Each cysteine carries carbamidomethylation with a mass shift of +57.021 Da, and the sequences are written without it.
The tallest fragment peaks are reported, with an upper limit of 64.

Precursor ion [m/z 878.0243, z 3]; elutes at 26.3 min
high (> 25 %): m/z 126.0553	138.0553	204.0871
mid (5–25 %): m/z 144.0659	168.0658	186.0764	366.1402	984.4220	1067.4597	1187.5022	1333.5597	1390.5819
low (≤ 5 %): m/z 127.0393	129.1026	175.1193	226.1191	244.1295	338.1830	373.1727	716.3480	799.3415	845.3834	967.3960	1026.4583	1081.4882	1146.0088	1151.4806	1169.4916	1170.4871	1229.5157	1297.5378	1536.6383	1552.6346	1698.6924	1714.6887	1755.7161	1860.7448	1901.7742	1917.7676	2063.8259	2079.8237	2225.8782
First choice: NASNMEYR with an N-glycan of about 1648 Da, composition not settled
How sure: fairly high, 90%
Fragment assignments: [(204.09, "ox HexNAc"), (138.06, "ox HexNAc fragment"), (186.08, "ox HexNAc-H2O"), (1187.50, "Y1"), (168.07, "ox HexNAc-2H2O"), (1333.56, "Y1+Fuc"), (144.07, "ox HexNAc fragment"), (1390.58, "Y2"), (984.42, "Y0"), (366.14, "ox HexHexNAc"), (1536.64, "Y2+Fuc"), (1552.63, "Y3"), (338.18, "y2"), (799.34, "y6"), (175.12, "y1"), (1714.69, "Y4")]

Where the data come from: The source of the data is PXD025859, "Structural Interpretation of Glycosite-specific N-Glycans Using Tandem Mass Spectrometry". Enzymatic digestion was performed using trypsin. Which instrument and fragmentation? Orbitrap Fusion Lumos and HCD.